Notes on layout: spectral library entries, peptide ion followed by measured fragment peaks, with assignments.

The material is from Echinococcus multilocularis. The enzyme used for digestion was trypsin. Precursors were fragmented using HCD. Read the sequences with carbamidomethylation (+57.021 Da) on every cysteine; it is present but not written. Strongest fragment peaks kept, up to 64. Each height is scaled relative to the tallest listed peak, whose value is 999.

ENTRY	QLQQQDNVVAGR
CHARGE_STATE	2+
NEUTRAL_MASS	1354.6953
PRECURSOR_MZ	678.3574
productMz=660.346 abundance=999; productMz=175.119 abundance=940 label=y1+; productMz=136.076 abundance=884; productMz=212.103 abundance=879; productMz=303.177 abundance=825 label=y3+;
productMz=362.182 abundance=680; productMz=283.140 abundance=651; productMz=730.383 abundance=572 label=y7+; productMz=101.071 abundance=567 label=a1+; productMz=402.246 abundance=548 label=y4+;
productMz=216.098 abundance=546; productMz=129.066 abundance=545; productMz=197.128 abundance=542; productMz=615.358 abundance=537 label=y6+; productMz=986.496 abundance=536 label=y9+;
productMz=858.456 abundance=532; productMz=214.155 abundance=526 label=a2+; productMz=232.140 abundance=495 label=y2+; productMz=549.318 abundance=493; productMz=129.102 abundance=488;
productMz=669.349 abundance=466 label=prec-H2O++; productMz=1203.540 abundance=461; productMz=353.181 abundance=424 label=b3-NH3+; productMz=196.145 abundance=424; productMz=224.140 abundance=413 label=b2-H2O+;
productMz=300.156 abundance=404; productMz=1114.558 abundance=401 label=y10+; productMz=127.087 abundance=357; productMz=890.436 abundance=351; productMz=158.093 abundance=341 label=y1-NH3+;
productMz=1075.480 abundance=322; productMz=661.340 abundance=299; productMz=348.119 abundance=293; productMz=928.378 abundance=290; productMz=864.379 abundance=287;
productMz=120.081 abundance=282; productMz=201.086 abundance=273; productMz=147.113 abundance=267; productMz=1097.544 abundance=264; productMz=969.472 abundance=264 label=y9-NH3+;
productMz=352.201 abundance=259 label=b3-H2O+; productMz=240.098 abundance=259; productMz=225.124 abundance=237 label=b2-NH3+; productMz=614.211 abundance=237; productMz=548.775 abundance=228 label=y10-H2O++;
productMz=351.203 abundance=227; productMz=793.329 abundance=226; productMz=242.150 abundance=226 label=b2+; productMz=184.108 abundance=225; productMz=680.257 abundance=223;
productMz=744.257 abundance=222; productMz=302.664 abundance=222; productMz=171.076 abundance=220; productMz=857.335 abundance=219; productMz=841.422 abundance=217 label=y8-NH3+;
productMz=538.241 abundance=215; productMz=1139.465 abundance=210; productMz=257.125 abundance=202; productMz=1042.408 abundance=198; productMz=743.251 abundance=197;
productMz=978.429 abundance=195; productMz=155.082 abundance=186; productMz=199.071 abundance=186; productMz=167.081 abundance=185
//
Confidence: confident

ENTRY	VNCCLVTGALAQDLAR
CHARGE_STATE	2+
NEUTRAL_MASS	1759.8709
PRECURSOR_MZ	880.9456
productMz=1015.554 abundance=999 label=y10+; productMz=914.505 abundance=535 label=y9+; productMz=1114.622 abundance=487 label=y11+; productMz=186.088 abundance=252; productMz=175.119 abundance=216 label=y1+;
productMz=673.363 abundance=200 label=y6+; productMz=786.449 abundance=200 label=y7+; productMz=1227.703 abundance=175 label=y12+; productMz=359.240 abundance=172 label=y3+; productMz=133.043 abundance=168 label=imm C(cam);
productMz=434.153 abundance=165 label=internal-CCL; productMz=374.149 abundance=155 label=b3+; productMz=214.119 abundance=148 label=b2+; productMz=285.156 abundance=133; productMz=698.397 abundance=125;
productMz=321.068 abundance=122 label=internal-CC; productMz=414.197 abundance=121; productMz=1169.637 abundance=117; productMz=857.483 abundance=111 label=y8+; productMz=813.425 abundance=110;
productMz=129.103 abundance=107; productMz=435.108 abundance=101; productMz=136.076 abundance=100; productMz=1056.545 abundance=97; productMz=457.185 abundance=95;
productMz=275.081 abundance=92 label=internal-NC; productMz=927.511 abundance=90; productMz=1387.747 abundance=89 label=y13+; productMz=343.146 abundance=86; productMz=926.508 abundance=85;
productMz=229.117 abundance=76 label=internal-DL; productMz=443.167 abundance=75; productMz=302.634 abundance=74; productMz=178.064 abundance=72; productMz=1055.552 abundance=71;
productMz=373.190 abundance=71 label=internal-CLV; productMz=762.394 abundance=70; productMz=602.326 abundance=67 label=y5+; productMz=647.258 abundance=67 label=b5+; productMz=1233.633 abundance=65;
productMz=878.423 abundance=64; productMz=344.102 abundance=63; productMz=474.268 abundance=61 label=y4+; productMz=542.308 abundance=61; productMz=548.192 abundance=61 label=internal-NCCL;
productMz=1120.548 abundance=59; productMz=556.256 abundance=59; productMz=283.141 abundance=57; productMz=527.286 abundance=57; productMz=533.219 abundance=57 label=internal-CCLV;
productMz=877.420 abundance=55; productMz=243.134 abundance=55; productMz=147.113 abundance=52; productMz=240.135 abundance=52; productMz=397.173 abundance=52;
productMz=991.506 abundance=51; productMz=274.121 abundance=51 label=internal-CL; productMz=1168.626 abundance=51; productMz=335.136 abundance=49; productMz=816.412 abundance=49;
productMz=534.182 abundance=47 label=b4+; productMz=186.125 abundance=47 label=a2+; productMz=630.238 abundance=46 label=b5-NH3+; productMz=997.541 abundance=45 label=y10-H2O+
//
Confidence: confident

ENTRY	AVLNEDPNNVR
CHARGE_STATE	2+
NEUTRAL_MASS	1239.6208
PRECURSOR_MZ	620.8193
productMz=599.326 abundance=999 label=y5+; productMz=143.118 abundance=402 label=a2+; productMz=86.097 abundance=334 label=imm L/I; productMz=171.113 abundance=305 label=b2+; productMz=957.439 abundance=209 label=y8+;
productMz=843.394 abundance=137 label=y7+; productMz=129.102 abundance=131; productMz=714.356 abundance=131 label=y6+; productMz=175.119 abundance=129 label=y1+; productMz=228.134 abundance=117 label=internal-LN;
productMz=1070.514 abundance=104 label=y9+; productMz=110.072 abundance=84; productMz=302.654 abundance=71; productMz=136.076 abundance=70; productMz=244.093 abundance=62 label=internal-NE;
productMz=183.113 abundance=51; productMz=940.412 abundance=50 label=y8-NH3+; productMz=274.188 abundance=41 label=y2+; productMz=120.081 abundance=40; productMz=211.108 abundance=38;
productMz=582.297 abundance=38 label=y5-NH3+; productMz=340.151 abundance=38; productMz=301.129 abundance=35; productMz=394.221 abundance=32; productMz=300.167 abundance=31 label=y5++;
productMz=147.113 abundance=30; productMz=388.229 abundance=30 label=y3+; productMz=185.165 abundance=30 label=internal-VL-CO; productMz=102.055 abundance=30 label=imm E; productMz=200.140 abundance=30 label=internal-LN-CO;
productMz=731.371 abundance=29; productMz=284.198 abundance=29 label=b3+; productMz=499.271 abundance=29; productMz=87.056 abundance=29 label=imm N; productMz=968.406 abundance=28;
productMz=226.083 abundance=27 label=internal-NE-H2O; productMz=326.146 abundance=26 label=internal-PNN; productMz=825.386 abundance=26 label=y7-H2O+; productMz=357.176 abundance=26 label=internal-LNE; productMz=255.146 abundance=25;
productMz=216.135 abundance=25; productMz=637.789 abundance=24; productMz=396.201 abundance=24; productMz=475.265 abundance=23; productMz=273.135 abundance=23;
productMz=199.071 abundance=22; productMz=931.486 abundance=21; productMz=216.098 abundance=21 label=internal-NE-CO; productMz=303.212 abundance=21; productMz=461.209 abundance=21;
productMz=239.175 abundance=20; productMz=1053.480 abundance=20; productMz=353.219 abundance=20; productMz=359.122 abundance=20 label=internal-NED; productMz=414.219 abundance=19;
productMz=213.160 abundance=19 label=internal-VL; productMz=697.324 abundance=19 label=y6-NH3+; productMz=455.179 abundance=19; productMz=718.342 abundance=18; productMz=472.201 abundance=18 label=internal-LNED;
productMz=728.375 abundance=18; productMz=383.193 abundance=18; productMz=502.277 abundance=18 label=y4+; productMz=191.118 abundance=15
//
Confidence: confident